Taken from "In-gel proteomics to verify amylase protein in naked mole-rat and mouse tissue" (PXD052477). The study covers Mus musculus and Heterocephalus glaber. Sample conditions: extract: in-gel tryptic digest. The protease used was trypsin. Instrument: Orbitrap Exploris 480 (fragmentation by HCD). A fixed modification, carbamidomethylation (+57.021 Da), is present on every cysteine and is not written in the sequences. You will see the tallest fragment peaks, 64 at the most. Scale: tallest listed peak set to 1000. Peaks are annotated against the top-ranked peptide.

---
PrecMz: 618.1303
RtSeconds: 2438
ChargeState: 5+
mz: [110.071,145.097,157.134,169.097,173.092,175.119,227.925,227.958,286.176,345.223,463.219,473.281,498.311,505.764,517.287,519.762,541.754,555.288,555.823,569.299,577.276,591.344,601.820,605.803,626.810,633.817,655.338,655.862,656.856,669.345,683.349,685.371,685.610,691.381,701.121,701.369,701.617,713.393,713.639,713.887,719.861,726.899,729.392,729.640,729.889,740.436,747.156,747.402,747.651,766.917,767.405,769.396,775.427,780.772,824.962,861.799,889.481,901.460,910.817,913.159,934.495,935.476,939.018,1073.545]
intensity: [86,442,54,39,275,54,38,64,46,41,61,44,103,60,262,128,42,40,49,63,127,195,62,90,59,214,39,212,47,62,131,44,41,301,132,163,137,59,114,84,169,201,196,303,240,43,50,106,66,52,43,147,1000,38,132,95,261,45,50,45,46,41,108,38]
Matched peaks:
110.071,imm(H)
145.097,a2
169.097,internal PA
173.092,b2
175.119,y1
286.176,b3
345.223,y3
473.281,y4
498.311,y9++
517.287,y15+++
555.823,y10++
569.299,b17+++
591.344,y11++
605.803,b12++
655.338,b13++
655.862,y12++
691.381,y13++
719.861,b14++
726.899,y14++
740.436,y7
766.917,y15-NH3++
769.396,b15++
775.427,y15++
780.772,y22+++
824.962,y16++
861.799,y25+++
889.481,y17++
910.817,y26+++
934.495,y27+++
939.018,y18++
1073.545,b11
Top candidate: TALAM[Oxidation]GADRGIHVEVPAAEADRVGPLQVAR
Probability: 99%
PTMs: oxidation on M5
Mass error: +1.9 ppm
Matched intensity: 60%
Observed mass: 3085.615 Da
Residues the ladder does not order: T1-A2, G6-D8, R9-I11, R22-V23, G24-L26, V28-A29